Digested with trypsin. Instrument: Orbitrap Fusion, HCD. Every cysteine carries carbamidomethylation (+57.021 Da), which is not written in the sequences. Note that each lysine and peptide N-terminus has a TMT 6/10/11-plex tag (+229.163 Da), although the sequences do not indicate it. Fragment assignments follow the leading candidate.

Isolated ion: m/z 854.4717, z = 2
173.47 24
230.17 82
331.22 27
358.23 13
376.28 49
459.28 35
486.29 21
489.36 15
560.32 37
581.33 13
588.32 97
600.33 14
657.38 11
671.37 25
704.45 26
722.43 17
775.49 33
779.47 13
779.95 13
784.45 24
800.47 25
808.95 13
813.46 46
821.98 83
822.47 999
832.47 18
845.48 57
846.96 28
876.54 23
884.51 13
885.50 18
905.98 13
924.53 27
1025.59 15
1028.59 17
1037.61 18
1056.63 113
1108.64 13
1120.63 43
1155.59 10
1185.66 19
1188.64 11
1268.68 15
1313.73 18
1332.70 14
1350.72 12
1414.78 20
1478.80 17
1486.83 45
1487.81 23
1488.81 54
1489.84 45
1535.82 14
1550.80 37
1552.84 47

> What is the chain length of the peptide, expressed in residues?
The peptide is 11 residues long.

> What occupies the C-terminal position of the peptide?
Lysine, symbol K.

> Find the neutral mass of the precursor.
1706.929 Da = 2 × (m/z − 1.00728).

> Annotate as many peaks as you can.
y1 +K = 376.28, y2 +L = 489.36, y4 +SQ = 704.45, y5 +A = 775.49, y6 +T = 876.54, y8 +PM[+15.9949] = 1120.63, b1 +T = 331.22, b2 +Q = 459.28, b3 +E = 588.32, y8-CH4SO = 1056.63, y9-CH4SO = 1185.66, y10-CH4SO = 1313.73, b9-CH4SO = 1155.59, b10-CH4SO = 1268.68, a3 = 560.32, p-CH4SO 2+ = 822.47, p-H2O 2+ = 845.48, intact tag = 230.17

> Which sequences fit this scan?
TQEPM[+15.9949]TASQLK, probability 0.99
Probable co-eluting peptide: GAQNALTTTTGSK (2+, m/z 854.49): b2 = 358.23, b3 = 486.29, b5 = 671.37, y5 = 722.43, b6 = 784.45, b7 = 885.50, y7 = 924.53, y8 = 1037.61, b10 = 1188.64, b12 = 1332.70